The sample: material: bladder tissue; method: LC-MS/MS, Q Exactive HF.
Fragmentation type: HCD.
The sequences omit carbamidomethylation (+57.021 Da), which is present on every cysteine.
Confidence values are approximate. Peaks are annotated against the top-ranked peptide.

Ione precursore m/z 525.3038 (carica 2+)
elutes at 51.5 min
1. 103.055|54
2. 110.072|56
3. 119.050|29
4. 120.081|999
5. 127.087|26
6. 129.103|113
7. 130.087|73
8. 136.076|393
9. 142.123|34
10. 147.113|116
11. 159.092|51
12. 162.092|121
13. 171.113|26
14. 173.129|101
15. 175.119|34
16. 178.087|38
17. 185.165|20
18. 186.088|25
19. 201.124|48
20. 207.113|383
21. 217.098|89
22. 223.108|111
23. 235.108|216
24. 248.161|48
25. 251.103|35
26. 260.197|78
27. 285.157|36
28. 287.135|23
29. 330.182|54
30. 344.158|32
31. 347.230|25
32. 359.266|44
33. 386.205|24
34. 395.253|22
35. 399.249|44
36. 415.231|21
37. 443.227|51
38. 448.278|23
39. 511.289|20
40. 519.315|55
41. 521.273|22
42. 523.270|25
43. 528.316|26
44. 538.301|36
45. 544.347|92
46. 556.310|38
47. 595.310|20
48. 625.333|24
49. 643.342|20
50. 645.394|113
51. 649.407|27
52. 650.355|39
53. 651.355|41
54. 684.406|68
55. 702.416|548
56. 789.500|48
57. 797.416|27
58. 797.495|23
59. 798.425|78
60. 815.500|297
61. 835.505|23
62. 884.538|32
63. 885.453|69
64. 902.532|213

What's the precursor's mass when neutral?
1048.593 Da; that is (m/z − 1.00728) times 2.

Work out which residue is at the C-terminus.
The residue is lysine (K).

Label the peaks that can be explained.
147.11 y(1) +K
260.20 y(2) +I
359.27 y(3) +V
544.35 y(5) +GQ
645.39 y(6) +T
702.42 y(7) +G
815.50 y(8) +L
902.53 y(9) +S
235.11 b(2) +FS
129.10 y(1)-H2O
130.09 y(1)-NH3
684.41 y(7)-H2O
797.50 y(8)-H2O
399.25 y(8)-H2O++
217.10 b(2)-H2O
330.18 b(3)-H2O
207.11 a(2)
171.11 int(LG)
173.13 int(SL-CO)
186.09 int(GQ)
201.12 int(SL)
285.16 int(GQV)
287.14 int(TGQ)
344.16 int(GTGQ)
386.21 int(TGQV)
120.08 F immonium

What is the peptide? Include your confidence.
FSLGTGQVIK
Posterior probability: 0.99

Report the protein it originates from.
Peptidyl-prolyl cis-trans isomerase FKBP2 (FKBP2, P26885), residues 78 to 87.

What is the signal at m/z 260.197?
What appears at m/z 260.197 is y(2), namely the last 2 residues (IK), charge 1+.

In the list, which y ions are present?
y1, y2, y3, y5, y6, y7, y8 and y9.